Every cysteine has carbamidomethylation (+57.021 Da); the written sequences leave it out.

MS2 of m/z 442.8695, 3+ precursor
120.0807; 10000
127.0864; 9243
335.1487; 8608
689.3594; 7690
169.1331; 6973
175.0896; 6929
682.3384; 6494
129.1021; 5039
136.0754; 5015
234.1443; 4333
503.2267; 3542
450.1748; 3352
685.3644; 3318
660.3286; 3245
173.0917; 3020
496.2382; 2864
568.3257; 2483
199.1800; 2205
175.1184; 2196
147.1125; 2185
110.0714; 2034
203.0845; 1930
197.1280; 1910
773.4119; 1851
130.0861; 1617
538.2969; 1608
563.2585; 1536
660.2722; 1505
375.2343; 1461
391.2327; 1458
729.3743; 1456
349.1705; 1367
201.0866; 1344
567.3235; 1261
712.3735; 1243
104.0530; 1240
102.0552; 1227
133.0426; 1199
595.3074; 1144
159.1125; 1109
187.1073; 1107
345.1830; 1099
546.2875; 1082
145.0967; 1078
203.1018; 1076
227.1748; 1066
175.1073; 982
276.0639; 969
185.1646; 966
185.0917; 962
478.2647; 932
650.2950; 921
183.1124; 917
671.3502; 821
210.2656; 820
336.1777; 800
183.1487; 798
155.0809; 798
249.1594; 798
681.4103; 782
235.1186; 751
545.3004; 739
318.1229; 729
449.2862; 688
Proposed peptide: KVCDFNIDCR (confidence 99%)
Elemental formula: C54H87N17O18S2; Monoisotopic mass: 1325.5856 Da; Explained intensity: 22%; Backbone bonds with an ion: 6 of 9; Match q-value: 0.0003; Source protein: MAM and LDL-receptor class A domain-containing protein 2-like (LOC116297172, A0A6P8I808)
Labelled peaks:
mz,ion
120.08,Imm-F
335.15,y2
503.23,b4
450.17,y3
175.12,y1
563.26,y4
660.27,y5-NH3
133.04,Imm-C(cam)
650.30,b5
318.12,y2-NH3

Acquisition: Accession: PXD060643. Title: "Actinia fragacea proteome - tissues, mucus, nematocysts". Sample organism: Actinia fragacea. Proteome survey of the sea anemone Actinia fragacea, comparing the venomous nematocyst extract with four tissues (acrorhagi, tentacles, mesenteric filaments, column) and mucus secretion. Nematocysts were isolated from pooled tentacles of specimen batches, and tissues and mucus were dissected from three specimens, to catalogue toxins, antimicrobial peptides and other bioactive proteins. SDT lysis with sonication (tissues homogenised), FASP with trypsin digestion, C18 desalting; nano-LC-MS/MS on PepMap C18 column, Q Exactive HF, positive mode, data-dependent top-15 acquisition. Sample details: material: nematocysts; extract: SDT buffer protein extract, trypsin digest. The proteins were cleaved with trypsin. Instrument | Q Exactive HF.